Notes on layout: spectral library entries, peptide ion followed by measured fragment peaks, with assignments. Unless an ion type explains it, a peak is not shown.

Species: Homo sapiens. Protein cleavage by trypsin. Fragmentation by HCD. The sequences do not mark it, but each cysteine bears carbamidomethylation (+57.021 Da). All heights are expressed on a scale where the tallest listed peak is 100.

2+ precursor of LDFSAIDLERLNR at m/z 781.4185
120.0808=32.9 immonium F
159.0766=4.1 internal SA
175.1192=27.2 y1
201.1236=12.1 a2
207.1131=3.7 internal FS-CO
229.1185=21.8 b2
235.1082=6.7 internal FS
288.1342=8.4 internal FSA-H2O
289.1621=3.5 y2
306.1450=4.4 internal FSA
332.1237=3.4 internal DFS-H2O
350.1349=4.2 internal DFS
376.1866=7.9 b3
387.1879=3.3 internal SAID
400.7406=51.5 y6^2+
421.1735=4.1 internal DFSA
445.2083=7.6 b4-H2O
458.2550=5.4 y7^2+
463.2188=6.3 b4
514.7937=3.5 y8^2+
516.2458=6.1 b5-H2O
534.2565=9.9 b5
541.3206=5.8 y4-NH3
550.3162=6.2 y9^2+
558.3489=7.2 y4
593.8306=7.7 y10^2+
658.8564=6.4 y11-NH3^2+
667.3651=100.0 y11^2+
670.3633=7.4 y5-NH3
724.8786=8.2 y12^2+
725.3784=8.9 y12^2+ isotope
772.4149=15.4 parent-H2O^2+
772.9133=16.4 parent-NH3^2+
783.4461=9.7 y6-NH3
800.4739=9.8 y6
898.4743=25.9 y7-NH3
915.5027=7.7 y7
1011.5590=16.1 y8-NH3
1028.5844=4.2 y8
1082.5942=13.6 y9-NH3
1099.6278=3.3 y9
1160.5851=3.4 b10
1169.6293=15.4 y10-NH3
1186.6614=4.3 y10
1316.6957=5.8 y11-NH3
1359.7229=3.0 a12
1387.7223=8.3 b12
1388.7269=9.1 b12 isotope
1431.7257=6.7 y12-NH3
Probability correct: 0.99